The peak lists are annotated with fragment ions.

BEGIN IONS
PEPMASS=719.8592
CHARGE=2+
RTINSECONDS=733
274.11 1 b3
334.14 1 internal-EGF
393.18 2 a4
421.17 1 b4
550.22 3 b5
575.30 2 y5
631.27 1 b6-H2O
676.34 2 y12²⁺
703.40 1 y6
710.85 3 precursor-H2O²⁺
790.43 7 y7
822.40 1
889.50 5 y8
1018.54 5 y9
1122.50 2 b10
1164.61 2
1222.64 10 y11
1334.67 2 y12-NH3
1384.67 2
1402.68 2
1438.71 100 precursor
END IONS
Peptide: SEGFEVSKEEVAK
Conf.: 99%
Other candidates: none found
Formula: C62H99N15O24
Monoisotopic mass: 1437.6987 Da
Error: +3.5 ppm
Bond coverage: 9 of 12
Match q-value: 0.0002
Residues whose order the peaks leave open: V11-K13

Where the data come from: Proteolysis: trypsin. The mass spectrometer used for acquisition was timsTOF Pro.